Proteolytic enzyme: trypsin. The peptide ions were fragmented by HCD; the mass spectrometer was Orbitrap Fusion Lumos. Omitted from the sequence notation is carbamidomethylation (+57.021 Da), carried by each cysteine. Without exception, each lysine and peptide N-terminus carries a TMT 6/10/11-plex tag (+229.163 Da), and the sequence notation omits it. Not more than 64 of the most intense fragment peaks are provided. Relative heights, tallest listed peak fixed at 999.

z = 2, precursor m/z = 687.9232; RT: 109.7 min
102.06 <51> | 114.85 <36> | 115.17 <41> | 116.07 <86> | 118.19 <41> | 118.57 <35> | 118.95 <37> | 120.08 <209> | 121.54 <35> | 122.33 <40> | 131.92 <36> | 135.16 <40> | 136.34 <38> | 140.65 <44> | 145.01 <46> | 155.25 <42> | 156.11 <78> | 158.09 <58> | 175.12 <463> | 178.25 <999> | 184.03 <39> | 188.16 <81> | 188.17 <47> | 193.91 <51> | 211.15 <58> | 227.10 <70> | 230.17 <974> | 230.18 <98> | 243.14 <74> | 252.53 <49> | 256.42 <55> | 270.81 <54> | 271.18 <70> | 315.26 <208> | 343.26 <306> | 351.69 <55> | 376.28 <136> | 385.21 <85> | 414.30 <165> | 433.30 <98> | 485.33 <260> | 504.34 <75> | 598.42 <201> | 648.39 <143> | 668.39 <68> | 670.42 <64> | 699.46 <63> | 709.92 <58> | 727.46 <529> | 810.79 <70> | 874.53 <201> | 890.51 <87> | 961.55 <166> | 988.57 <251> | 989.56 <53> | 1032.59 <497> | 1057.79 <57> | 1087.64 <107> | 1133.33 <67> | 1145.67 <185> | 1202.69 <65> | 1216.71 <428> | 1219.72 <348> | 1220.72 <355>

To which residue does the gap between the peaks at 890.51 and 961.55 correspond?
The spacing comes out at 71.04. That corresponds to alanine (A), residue mass 71.04.

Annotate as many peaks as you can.
102.06 [imm E] | 120.08 [imm F] | 158.09 [y1-NH3] | 175.12 [y1] | 230.17 [tag ion] | 243.14 [LE internal] | 271.18 [y2-NH3] | 315.26 [a1] | 343.26 [b1] | 385.21 [AALE internal] | 414.30 [b2] | 485.33 [b3] | 598.42 [b4] | 648.39 [y5] | 727.46 [b5] | 874.53 [b6] | 890.51 [y7] | 961.55 [y8] | 988.57 [b7] | 1032.59 [y9] | 1087.64 [b8]

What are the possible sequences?
IAALEFNVLR (prob. 99%)